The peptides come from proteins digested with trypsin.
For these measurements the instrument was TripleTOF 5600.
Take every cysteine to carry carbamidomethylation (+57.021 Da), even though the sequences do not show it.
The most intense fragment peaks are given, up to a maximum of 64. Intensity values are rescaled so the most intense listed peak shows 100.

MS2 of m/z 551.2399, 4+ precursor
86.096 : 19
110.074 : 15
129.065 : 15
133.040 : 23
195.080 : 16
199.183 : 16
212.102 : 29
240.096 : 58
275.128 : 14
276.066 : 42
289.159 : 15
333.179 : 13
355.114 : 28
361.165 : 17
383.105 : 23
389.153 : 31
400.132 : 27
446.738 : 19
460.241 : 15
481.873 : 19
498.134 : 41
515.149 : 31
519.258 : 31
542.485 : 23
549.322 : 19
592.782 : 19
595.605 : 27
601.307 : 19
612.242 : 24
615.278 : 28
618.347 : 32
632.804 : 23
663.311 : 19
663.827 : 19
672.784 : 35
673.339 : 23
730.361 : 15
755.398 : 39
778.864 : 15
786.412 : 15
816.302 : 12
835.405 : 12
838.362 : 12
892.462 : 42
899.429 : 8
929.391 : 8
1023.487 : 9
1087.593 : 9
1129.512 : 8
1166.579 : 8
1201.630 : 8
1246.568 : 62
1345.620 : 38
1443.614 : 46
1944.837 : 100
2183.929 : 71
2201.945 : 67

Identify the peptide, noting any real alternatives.
EQCDLLVCGHHHS(+79.97)FINR (near certain)

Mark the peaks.
86.096 = Imm-L/I, 110.074 = Imm-H, 240.096 = b2-H2O, 275.128 = HH internal, 276.066 = CD internal, 289.159 = y2, 389.153 = CDL internal, 400.132 = b3-H2O, 446.738 = y7-H3PO4++, 481.873 = y11+++, 515.149 = b4-H2O, 549.322 = y4, 595.605 = y14+++, 618.347 = y5-H3PO4, 672.784 = y10++, 755.398 = y6-H3PO4, 778.864 = y12++, 786.412 = y13-H3PO4++, 835.405 = y13++, 892.462 = y7-H3PO4, 1246.568 = y10-H3PO4, 1345.620 = y11-H3PO4, 1443.614 = y11, 1944.837 = y15, 2201.945 = parent

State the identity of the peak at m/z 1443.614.
The peak at m/z 1443.614 is the ion y11, which here means the last 11 residues (VCGHHHSFINR), charge 1+.

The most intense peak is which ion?
m/z 1944.837, ion y15, the last 15 residues (CDLLVCGHHHSFINR), charge 1+.

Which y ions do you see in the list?
y2, y4, y10, y11, y12, y13, y14 and y15.

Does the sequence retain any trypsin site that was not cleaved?
No missed sites.